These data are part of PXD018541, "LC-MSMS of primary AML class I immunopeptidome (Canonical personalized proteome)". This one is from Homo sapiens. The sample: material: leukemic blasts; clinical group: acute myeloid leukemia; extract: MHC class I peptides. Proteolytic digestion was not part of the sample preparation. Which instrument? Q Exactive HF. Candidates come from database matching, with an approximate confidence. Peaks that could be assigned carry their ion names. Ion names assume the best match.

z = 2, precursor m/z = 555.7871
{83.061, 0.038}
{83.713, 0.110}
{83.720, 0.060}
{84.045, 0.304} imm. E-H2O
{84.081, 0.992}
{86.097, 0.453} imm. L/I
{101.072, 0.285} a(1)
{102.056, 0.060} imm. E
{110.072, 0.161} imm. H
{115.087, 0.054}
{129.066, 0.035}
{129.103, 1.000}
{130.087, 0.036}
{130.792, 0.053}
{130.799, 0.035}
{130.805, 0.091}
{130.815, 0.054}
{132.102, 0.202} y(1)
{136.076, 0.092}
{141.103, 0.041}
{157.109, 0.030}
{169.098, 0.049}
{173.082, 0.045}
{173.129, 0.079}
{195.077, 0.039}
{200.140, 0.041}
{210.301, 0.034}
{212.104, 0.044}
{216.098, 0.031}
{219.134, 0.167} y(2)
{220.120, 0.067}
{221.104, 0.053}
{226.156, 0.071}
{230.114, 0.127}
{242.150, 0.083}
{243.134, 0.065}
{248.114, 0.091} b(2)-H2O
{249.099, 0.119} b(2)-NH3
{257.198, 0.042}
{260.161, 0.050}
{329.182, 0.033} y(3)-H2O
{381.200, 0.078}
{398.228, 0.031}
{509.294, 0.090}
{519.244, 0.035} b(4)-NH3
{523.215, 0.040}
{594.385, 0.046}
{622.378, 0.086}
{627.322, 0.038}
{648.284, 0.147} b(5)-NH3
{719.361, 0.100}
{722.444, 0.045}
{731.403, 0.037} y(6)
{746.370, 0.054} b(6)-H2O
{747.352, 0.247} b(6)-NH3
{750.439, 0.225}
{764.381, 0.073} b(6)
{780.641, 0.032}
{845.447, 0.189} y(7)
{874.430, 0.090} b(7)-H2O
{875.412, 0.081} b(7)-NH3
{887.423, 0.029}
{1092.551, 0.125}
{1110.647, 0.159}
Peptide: QHNREVQSL
Chance of being right: 0.99
Lower-ranked matches: -
Calculated mass: 1109.5578 Da | Explained intensity: 37% | Bond coverage: 5 of 8 | From protein: GRIP and coiled-coil domain-containing protein 2 (GCC2, Q8IWJ2) | Location: 421-429 | Taxon: Homo sapiens | Observed mass: 1109.560 Da | Residues the ladder does not order: Q1-H2, R4-V6